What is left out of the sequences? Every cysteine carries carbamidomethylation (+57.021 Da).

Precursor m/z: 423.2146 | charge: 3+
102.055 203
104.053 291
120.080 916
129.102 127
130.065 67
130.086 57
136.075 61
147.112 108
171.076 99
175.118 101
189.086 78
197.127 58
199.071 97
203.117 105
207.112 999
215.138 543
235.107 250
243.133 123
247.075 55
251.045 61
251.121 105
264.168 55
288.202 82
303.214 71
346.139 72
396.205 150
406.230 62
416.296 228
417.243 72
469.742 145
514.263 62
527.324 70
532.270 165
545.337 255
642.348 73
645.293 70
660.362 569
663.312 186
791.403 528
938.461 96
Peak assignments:
| m/z | ion |
|---|---|
| 147.112 | y1 +K |
| 303.214 | y2 +R |
| 416.296 | y3 +L |
| 545.337 | y4 +E |
| 660.362 | y5 +D |
| 791.403 | y6 +M |
| 396.205 | y6(2+) |
| 938.461 | y7 +F |
| 469.742 | y7(2+) |
| 243.133 | b2 +LE |
| 129.102 | y1-18 |
| 130.086 | y1-17 |
| 527.324 | y4-18 |
| 264.168 | y4-18(2+) |
| 642.348 | y5-18 |
| 215.138 | a2 |
| 207.112 | internal SF-28 |
| 235.107 | internal SF |
| 247.075 | internal MD |
| 514.263 | internal DELR |
| 102.055 | imm(E) |
| 104.053 | imm(M) |
| 120.080 | imm(F) |
Possible sequences:
#1 LESFMDELRK | 99%
Theoretical neutral mass: 1266.6278 Da
Mass error: -4.6 ppm
Explained intensity: 79%
Bond coverage: 8 of 9
From protein: Chorismate synthase (aroC, A0A0K2GA01)
Measured neutral mass: 1266.622 Da
Order not shown by the fragments: L1-E2

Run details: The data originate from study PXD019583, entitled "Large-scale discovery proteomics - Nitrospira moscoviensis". Sampled organism(s): Nitrospira moscoviensis. The sample: run type: fraction series; strain: M-1; genome: NZ_CP011801.1; material: cells; medium: NOB mineral salts medium with nitrite; setting: membrane bioreactor, steady state; extract: soluble protein fraction, high pH reversed-phase fractionated; fraction: high pH fraction 4. Protein digestion was performed with trypsin. The measurements were made on Q Exactive.